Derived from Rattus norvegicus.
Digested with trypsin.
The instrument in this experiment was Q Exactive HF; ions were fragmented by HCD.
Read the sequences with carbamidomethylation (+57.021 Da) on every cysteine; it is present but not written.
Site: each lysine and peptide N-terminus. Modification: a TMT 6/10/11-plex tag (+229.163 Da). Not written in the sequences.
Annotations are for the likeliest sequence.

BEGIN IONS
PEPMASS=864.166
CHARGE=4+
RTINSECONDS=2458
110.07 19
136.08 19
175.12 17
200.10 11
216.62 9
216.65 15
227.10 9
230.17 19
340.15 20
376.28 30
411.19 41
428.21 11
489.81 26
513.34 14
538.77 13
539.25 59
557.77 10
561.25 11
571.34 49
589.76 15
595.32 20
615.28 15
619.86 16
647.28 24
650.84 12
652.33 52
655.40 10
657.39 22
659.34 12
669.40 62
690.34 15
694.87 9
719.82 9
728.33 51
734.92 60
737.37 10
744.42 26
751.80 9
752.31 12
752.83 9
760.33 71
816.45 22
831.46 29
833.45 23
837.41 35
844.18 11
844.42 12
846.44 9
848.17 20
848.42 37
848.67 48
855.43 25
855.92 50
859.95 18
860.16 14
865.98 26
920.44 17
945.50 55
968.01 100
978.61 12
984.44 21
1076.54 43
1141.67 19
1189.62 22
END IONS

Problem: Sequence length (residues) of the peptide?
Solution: Length: 24 residues.

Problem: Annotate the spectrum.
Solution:
ion	m/z
y1	175.12
y5	690.34
y6	837.41
y7	984.44
y8²⁺	561.25
y9²⁺	589.76
y10²⁺	647.28
y12²⁺	760.33
b4	978.61
b4²⁺	489.81
b5	1141.67
b5²⁺	571.34
b6²⁺	619.86
b7²⁺	669.40
b8²⁺	734.92
b9²⁺	816.45
b12²⁺	968.01
y7-CH4SO	920.44
y9-CH4SO²⁺	557.77
y10-CH4SO²⁺	615.28
y12-CH4SO²⁺	728.33
imm(H)	110.07
imm(Y)	136.08
intact tag	230.17

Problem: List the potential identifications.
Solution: YKVEYPVMYSTDPEN(deam)GHM(ox)FNCIQR
Confidence in the match: firm, 98%
Runners-up: nothing close

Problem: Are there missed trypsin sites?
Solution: 1, located after K2.